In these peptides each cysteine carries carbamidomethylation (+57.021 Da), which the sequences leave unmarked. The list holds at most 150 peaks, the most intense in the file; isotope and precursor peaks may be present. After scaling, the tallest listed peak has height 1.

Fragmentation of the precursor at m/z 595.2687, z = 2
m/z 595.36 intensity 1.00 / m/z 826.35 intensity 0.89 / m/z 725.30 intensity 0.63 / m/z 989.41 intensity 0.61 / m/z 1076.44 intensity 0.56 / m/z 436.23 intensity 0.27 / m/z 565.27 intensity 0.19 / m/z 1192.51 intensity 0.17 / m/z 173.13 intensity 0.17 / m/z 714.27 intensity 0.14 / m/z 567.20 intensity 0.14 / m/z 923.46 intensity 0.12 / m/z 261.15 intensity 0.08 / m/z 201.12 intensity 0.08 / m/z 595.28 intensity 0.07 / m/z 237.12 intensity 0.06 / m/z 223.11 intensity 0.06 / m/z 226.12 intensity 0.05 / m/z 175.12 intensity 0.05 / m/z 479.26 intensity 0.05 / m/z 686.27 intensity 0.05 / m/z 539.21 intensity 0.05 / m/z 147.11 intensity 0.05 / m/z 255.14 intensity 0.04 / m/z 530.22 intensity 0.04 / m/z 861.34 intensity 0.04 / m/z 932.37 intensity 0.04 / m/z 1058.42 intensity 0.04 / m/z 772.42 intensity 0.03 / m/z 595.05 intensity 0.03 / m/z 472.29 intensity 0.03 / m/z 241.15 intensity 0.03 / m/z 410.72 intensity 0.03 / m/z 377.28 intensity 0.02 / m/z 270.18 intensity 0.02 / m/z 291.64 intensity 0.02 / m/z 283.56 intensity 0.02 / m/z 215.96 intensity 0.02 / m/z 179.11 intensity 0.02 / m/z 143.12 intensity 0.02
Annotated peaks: 175.12: y(1)+ | 436.23: y(4)+ | 565.27: y(5)+ | 725.30: y(6)+ | 826.35: y(7)+ | 989.41: y(8)+ | 1076.44: y(9)+ | 201.12: b(2)+ | 1058.42: y(9)-H2O+ | 173.13: a(2)+
Assignment: LSYTCEGGFR
Reliability: 99%
Lower-ranked matches: none found
Modified residues: only the fixed ones; Elemental formula: C51H76N14O17S; Explained intensity: 58%; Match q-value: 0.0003; Source protein: Complement factor H (CFH, P08603); Protein positions: 897-906; Taxon: Homo sapiens; Observed mass: 1188.523 Da

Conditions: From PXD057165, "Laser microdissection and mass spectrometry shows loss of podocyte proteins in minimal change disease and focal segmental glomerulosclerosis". In terms of species, the sample is from Homo sapiens. Conditions of this sample: material: kidney glomeruli (laser-microdissected, FFPE biopsy); clinical group: primary focal segmental glomerulosclerosis. The proteins were cleaved with trypsin. Instrument: Q Exactive.